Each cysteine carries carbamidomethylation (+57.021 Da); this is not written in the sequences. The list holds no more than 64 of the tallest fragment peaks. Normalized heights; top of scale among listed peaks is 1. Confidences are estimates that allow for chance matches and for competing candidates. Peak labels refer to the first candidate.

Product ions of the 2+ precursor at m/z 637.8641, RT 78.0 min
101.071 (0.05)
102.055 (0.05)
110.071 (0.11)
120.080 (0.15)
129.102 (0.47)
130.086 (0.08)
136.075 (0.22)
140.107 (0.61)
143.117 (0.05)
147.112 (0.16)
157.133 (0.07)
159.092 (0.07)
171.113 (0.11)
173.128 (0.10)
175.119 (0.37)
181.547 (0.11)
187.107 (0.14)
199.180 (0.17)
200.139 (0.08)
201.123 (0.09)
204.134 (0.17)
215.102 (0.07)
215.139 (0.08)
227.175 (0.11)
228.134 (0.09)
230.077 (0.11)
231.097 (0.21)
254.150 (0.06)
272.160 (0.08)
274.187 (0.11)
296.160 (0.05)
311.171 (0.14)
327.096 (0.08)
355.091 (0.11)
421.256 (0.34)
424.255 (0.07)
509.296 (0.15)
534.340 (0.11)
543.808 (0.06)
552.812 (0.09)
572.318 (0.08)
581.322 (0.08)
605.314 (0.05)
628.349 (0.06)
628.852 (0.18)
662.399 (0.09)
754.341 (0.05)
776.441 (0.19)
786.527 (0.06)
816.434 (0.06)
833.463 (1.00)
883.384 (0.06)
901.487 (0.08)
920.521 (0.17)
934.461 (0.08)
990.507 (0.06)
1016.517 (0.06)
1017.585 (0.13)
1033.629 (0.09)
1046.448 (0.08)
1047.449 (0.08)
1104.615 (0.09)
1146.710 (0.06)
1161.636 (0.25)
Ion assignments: 175.119 = y1 | 274.187 = y2 | 421.256 = y3 | 534.340 = y4 | 662.399 = y5 | 776.441 = y6 | 833.463 = y7 | 1017.585 = y8 | 509.296 = y8^2 | 1104.615 = y9 | 552.812 = y9^2 | 1161.636 = y10 | 581.322 = y10^2 | 171.113 = b2 | 816.434 = y7-NH3 | 543.808 = y9-H2O^2 | 572.318 = y10-H2O^2 | 424.255 = b4-H2O | 143.117 = a2 | 254.150 = internal SK[Propionyl]-H2O | 272.160 = internal SK[Propionyl] | 101.071 = Imm-Q | 120.080 = Imm-F
Hits: {"IGSK[Propionyl]GNQIFVR": 0.90}
Modifications: propionylation on K4 | Formula: C57H95N17O16 | Precursor error: -0.5 ppm | Share of listed intensity explained: 43% | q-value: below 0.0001 | From protein: Myelin expression factor 2 (MYEF2, Q9P2K5) | Residues: 518-528 | Protein's organism: Homo sapiens | Observed mass: 1273.714 Da | Order not shown by the fragments: none

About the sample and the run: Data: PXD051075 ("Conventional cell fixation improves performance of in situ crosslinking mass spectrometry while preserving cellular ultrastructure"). Organisms in this study: Escherichia coli and Homo sapiens. The sample: strain: A549; material: cells; treatment: 4% formaldehyde fixation; dose: 1 mM labeling reagent; time: 30 min labeling; medium: Ham's F-12K with 10% FBS. Protein digestion was performed with trypsin. How were the spectra acquired? On Orbitrap Eclipse, using HCD.